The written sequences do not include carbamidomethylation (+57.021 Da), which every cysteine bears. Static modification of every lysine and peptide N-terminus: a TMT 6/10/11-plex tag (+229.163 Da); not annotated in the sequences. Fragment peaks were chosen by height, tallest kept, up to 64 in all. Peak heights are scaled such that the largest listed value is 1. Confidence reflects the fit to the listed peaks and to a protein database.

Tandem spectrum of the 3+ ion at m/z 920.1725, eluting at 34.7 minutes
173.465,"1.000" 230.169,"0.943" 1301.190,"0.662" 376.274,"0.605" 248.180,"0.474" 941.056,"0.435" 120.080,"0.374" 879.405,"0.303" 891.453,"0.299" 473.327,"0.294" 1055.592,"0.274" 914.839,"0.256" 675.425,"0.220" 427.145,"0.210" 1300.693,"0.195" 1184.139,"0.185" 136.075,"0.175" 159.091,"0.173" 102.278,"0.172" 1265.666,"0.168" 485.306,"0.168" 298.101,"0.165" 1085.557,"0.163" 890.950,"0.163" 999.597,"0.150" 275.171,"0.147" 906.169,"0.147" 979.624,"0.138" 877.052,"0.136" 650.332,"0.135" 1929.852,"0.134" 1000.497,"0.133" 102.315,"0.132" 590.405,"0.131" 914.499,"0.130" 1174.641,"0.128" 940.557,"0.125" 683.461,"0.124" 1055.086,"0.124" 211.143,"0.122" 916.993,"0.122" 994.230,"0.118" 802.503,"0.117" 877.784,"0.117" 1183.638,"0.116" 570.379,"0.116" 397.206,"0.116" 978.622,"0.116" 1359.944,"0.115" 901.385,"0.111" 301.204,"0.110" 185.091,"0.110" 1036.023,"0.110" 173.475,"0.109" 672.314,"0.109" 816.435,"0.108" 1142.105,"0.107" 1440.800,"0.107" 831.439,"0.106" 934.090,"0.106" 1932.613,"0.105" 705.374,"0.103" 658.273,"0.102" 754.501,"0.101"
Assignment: YAADNDLFFKDFAAVITK + a sodium ion in place of a proton (+21.982 Da) (site open) - low
Observed mass: 2757.496 Da
Fragment matches:
120.080	Imm-F
136.075	Imm-Y
230.169	whole tag
376.274	y1
590.405	y3
650.332	b4
879.405	b6
890.950	b11²⁺
891.453	b11²⁺ M+1
914.499	parent-NH3³⁺
914.839	parent-NH3³⁺ M+1
940.557	y12²⁺
978.622	y7
979.624	y7 M+1
1055.086	y14²⁺
1055.592	y14²⁺ M+1
1174.641	y17-H2O²⁺
1183.638	y17²⁺
1184.139	y17²⁺ M+1

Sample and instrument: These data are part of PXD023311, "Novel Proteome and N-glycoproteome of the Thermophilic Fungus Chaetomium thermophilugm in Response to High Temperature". The sample comes from Thermochaetoides thermophila. Conditions of this sample: strain: CGMCC 3.17990; material: mycelium; medium: CCM medium; time: 3 days growth; temperature: 30, 50 and 55 °C mixed in one TMT set; fraction: 14. For digestion, trypsin was used. Instrument: Q Exactive Plus (fragmentation by HCD).